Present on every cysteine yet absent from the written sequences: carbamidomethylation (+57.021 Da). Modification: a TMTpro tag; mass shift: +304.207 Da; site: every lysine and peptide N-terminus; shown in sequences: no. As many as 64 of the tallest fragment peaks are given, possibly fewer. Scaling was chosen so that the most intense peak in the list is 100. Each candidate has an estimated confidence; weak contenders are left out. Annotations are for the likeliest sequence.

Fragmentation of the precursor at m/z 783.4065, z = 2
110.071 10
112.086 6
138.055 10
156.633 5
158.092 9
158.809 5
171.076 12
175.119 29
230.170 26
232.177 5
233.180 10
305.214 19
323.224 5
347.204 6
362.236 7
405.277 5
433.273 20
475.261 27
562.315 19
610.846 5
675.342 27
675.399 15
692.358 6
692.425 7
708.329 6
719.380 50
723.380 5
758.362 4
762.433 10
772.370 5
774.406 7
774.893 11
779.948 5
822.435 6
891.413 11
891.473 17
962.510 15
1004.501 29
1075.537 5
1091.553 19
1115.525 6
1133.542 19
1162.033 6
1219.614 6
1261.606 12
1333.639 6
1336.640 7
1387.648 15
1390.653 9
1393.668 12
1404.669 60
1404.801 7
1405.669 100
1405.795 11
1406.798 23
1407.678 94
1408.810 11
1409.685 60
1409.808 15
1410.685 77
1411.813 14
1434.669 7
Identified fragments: 112.086 [immonium R-17], 158.092 [y1-17], 175.119 [y1], 305.214 [tag ion], 347.204 [y3], 405.277 [a1], 433.273 [b1], 475.261 [y4], 562.315 [b2], 675.342 [y6], 675.399 [b3], 762.433 [b4], 774.406 [precursor-18^2], 774.893 [precursor-17^2], 891.413 [y8], 891.473 [b5], 962.510 [b6], 1004.501 [y9], 1091.553 [b7], 1115.525 [y10-18], 1133.542 [y10], 1219.614 [b8]
Ranking:
#1 QELSEAEQATR: 99%
Chemical formula: C58[13C]7H109N17[15N]2O25; Calculated monoisotopic mass: 1564.8018 Da; Precursor mass error: -2.1 ppm; Matched intensity: 31%; Bond coverage: 9 of 10; Source protein: Complement C3 (C3, P01024); Location: 429-439; Taxon: Homo sapiens; Order not shown by the fragments: A9-T10

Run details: Organism of origin: Homo sapiens. Protease for the digest: trypsin. The spectra come from Orbitrap Exploris 480, and fragmentation was by HCD.